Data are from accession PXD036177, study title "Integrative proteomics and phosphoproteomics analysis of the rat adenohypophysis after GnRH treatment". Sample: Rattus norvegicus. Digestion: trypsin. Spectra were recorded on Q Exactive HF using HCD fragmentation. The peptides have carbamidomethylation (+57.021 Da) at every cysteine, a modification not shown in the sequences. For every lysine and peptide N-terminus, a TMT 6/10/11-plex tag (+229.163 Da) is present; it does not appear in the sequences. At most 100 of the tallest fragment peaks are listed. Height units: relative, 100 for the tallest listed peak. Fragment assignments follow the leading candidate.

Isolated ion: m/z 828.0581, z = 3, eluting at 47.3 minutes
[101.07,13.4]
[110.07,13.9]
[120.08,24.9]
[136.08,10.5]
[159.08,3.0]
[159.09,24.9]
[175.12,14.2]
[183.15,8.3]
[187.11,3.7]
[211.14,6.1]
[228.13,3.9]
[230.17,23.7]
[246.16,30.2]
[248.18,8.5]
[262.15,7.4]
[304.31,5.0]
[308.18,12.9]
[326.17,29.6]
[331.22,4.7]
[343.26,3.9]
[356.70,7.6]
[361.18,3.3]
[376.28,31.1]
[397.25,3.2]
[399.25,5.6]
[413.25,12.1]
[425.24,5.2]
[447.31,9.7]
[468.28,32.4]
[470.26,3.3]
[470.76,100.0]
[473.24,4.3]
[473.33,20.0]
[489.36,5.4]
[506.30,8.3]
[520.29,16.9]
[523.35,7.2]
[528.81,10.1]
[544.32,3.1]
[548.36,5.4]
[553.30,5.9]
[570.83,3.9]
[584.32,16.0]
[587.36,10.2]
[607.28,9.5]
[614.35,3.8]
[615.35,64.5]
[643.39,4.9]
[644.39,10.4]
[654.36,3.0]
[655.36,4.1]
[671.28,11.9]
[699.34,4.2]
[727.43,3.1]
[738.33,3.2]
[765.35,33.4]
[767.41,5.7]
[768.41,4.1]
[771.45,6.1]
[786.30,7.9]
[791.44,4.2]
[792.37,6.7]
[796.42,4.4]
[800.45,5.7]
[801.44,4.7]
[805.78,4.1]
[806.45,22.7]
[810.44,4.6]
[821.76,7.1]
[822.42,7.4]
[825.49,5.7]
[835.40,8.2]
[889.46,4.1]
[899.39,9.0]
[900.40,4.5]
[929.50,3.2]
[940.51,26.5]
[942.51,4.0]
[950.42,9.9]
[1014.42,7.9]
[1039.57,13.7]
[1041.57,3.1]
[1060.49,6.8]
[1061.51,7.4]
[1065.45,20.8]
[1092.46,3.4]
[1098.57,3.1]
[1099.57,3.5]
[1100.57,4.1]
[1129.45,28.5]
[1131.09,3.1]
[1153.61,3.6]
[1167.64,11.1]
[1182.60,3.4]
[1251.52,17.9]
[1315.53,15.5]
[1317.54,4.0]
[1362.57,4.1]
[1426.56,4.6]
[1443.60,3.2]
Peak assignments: 175.12 is y1, 246.16 is y2, 361.18 is y3, 671.28 is y5, 899.39 is y7, 1014.42 is y8, 1129.45 is y9, 1315.53 is y10, 1443.60 is y11, 331.22 is b1, 468.28 is b2, 615.35 is b3, 308.18 is b3^2, 356.70 is b4^2, 825.49 is b5, 413.25 is b5^2, 940.51 is b6, 470.76 is b6^2, 1039.57 is b7, 520.29 is b7^2, 1167.64 is b8, 584.32 is b8^2, 1061.51 is b15^2, 835.40 is y7-CH4SO, 950.42 is y8-CH4SO, 1065.45 is y9-CH4SO, 1251.52 is y10-CH4SO, 1426.56 is y11-NH3, 587.36 is a3, 183.15 is internal PL-CO, 211.14 is internal PL, 228.13 is internal VQ, 326.17 is internal PLD, 425.24 is internal PLDV, 473.24 is internal FPLD, 553.30 is internal PLDVQ, 101.07 is imm. Q, 110.07 is imm. H, 120.08 is imm. F, 136.08 is imm. Y, 159.09 is imm. W, 230.17 is whole tag
Best candidate: THFPLDVQWN[+0.9840]DLDYM[+15.9949]DAR, probability 99%
Monoisotopic mass: 2481.1474 Da | Matched intensity: 65% | Bonds covered: 15 of 17 | Protein: Lysosomal alpha-glucosidase (Gaa, Q6P7A9) | Organism: Rattus norvegicus | Neutral mass: 2481.152 Da